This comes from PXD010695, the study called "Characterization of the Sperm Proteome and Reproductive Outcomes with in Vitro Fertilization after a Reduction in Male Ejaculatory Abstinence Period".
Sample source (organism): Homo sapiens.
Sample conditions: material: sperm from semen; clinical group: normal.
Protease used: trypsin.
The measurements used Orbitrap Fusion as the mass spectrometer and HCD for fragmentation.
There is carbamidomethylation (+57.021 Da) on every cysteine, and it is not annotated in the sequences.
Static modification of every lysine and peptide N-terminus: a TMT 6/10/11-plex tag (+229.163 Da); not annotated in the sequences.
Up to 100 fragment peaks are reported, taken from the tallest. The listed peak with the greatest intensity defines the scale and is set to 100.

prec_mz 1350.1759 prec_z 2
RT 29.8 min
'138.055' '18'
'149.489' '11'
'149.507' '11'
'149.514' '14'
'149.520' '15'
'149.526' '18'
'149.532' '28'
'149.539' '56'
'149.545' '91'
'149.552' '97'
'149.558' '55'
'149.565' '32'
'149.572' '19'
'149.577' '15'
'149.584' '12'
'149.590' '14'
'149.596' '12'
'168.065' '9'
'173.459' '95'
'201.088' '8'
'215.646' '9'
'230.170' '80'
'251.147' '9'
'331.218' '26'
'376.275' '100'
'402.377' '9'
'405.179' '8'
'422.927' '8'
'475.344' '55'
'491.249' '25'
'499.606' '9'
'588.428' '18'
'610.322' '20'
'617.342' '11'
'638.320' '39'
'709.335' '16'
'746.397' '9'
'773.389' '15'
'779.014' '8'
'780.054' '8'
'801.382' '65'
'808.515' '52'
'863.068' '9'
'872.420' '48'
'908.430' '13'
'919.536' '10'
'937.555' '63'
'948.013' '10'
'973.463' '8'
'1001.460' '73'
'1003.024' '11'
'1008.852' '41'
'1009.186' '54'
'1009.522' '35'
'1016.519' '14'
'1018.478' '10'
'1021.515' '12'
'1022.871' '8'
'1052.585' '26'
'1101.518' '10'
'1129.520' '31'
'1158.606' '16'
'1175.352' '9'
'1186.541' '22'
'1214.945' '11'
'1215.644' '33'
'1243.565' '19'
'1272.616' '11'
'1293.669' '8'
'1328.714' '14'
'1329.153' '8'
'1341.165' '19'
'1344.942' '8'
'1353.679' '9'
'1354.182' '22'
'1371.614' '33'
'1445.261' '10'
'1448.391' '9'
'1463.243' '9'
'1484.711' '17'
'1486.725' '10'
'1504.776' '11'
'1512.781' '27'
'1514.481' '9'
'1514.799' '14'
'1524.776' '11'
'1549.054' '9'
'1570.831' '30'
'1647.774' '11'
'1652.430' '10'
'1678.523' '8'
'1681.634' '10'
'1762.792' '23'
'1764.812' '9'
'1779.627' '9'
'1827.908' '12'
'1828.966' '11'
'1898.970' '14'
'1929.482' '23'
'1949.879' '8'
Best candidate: TCFYAEQGGQIYDEGYLVK (confident, 99%)
PTMs: only the fixed ones
Intensity explained: 44%
Cleavages seen: 17 of 18
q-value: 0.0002
From protein: Alanine--tRNA ligase, cytoplasmic (AARS1, P49588)
Location: 532-550
Species: Homo sapiens
Measured neutral mass: 2698.337 Da
Stretches of unproven order: G15-Y16
What each peak is: 376.275 is y1 | 230.170 is tag ion | 1001.460 is b6 | 801.382 is b4 | 937.555 is y6 | 475.344 is y2 | 808.515 is y5 | 872.420 is b5 | 638.320 is b3 | 1215.644 is y8 | 1371.614 is b10 | 1129.520 is b7 | 1570.831 is y12 | 331.218 is b1 | 1052.585 is y7 | 491.249 is b2 | 1762.792 is b13 | 1186.541 is b8 | 610.322 is a3 | 1243.565 is b9 | 1341.165 is precursor-H2O(2+) | 588.428 is y3 | 1484.711 is b11 | 773.389 is a4 | 1328.714 is y9 | 1898.970 is y15 | 1647.774 is b12 | 1101.518 is a7 | 919.536 is y6-H2O | 973.463 is a6